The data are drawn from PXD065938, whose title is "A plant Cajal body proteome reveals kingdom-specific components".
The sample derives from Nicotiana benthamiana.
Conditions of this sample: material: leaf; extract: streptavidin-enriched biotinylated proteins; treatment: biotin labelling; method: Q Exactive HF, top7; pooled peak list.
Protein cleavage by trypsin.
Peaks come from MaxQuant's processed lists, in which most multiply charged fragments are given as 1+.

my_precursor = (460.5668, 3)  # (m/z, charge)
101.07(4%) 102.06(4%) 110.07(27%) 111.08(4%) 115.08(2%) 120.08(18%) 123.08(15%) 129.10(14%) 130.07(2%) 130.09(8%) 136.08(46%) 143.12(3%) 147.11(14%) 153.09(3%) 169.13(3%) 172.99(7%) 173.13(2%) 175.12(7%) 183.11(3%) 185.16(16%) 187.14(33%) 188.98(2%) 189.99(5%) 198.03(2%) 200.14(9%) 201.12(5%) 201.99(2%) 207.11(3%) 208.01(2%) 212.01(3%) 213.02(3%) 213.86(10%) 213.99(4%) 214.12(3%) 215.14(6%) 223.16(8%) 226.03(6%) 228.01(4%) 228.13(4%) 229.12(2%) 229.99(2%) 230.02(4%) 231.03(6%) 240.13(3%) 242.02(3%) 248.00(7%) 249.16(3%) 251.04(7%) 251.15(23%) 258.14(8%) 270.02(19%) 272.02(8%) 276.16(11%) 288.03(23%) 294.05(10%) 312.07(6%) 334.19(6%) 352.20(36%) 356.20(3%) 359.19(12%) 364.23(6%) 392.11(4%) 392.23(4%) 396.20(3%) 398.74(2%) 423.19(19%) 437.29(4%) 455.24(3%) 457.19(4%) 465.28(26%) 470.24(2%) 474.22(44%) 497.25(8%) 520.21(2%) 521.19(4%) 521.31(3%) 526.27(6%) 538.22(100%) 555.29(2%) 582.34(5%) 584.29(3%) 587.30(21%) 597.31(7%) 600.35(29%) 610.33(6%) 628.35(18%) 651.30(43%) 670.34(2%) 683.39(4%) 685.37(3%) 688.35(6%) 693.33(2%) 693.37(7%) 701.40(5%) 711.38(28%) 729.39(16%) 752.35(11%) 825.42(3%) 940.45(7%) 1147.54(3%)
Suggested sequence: TLHLYTLN[+0.9840]M[+15.9949]EK, probability 99%
PTMs: deamidation on N8 and oxidation on M9; Elemental formula: C61H98N14O20S; Precursor error: -1.2 ppm; Bond coverage: 9 of 10; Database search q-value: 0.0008; Neutral mass: 1378.679 Da; Residues the ladder does not order: T1-L2
Ions assigned: 102.06 = immonium E; 110.07 = immonium H; 129.10 = y1-H2O; 130.09 = y1-NH3; 136.08 = immonium Y; 147.11 = y1; 187.14 = a2; 201.12 = int. LN[+0.9840]-CO; 215.14 = b2; 223.16 = int. LH-CO; 229.12 = int. LN[+0.9840]; 251.15 = int. LH; 258.14 = y2-H2O; 276.16 = y2; 334.19 = b3-H2O; 352.20 = b3; 356.20 = b6-H2O++; 359.19 = y3-CH4SO; 364.23 = int. LHL; 392.11 = int. N[+0.9840]M[+15.9949]E; 423.19 = y3; 437.29 = a4; 465.28 = b4; 474.22 = y4-CH4SO; 520.21 = y4-H2O; 521.19 = y4-NH3; 538.22 = y4; 587.30 = y5-CH4SO; 600.35 = a5; 610.33 = b5-H2O; 628.35 = b5; 651.30 = y5; 688.35 = y6-CH4SO; 701.40 = a6; 711.38 = b6-H2O; 729.39 = b6; 752.35 = y6; 1147.54 = y9-H2O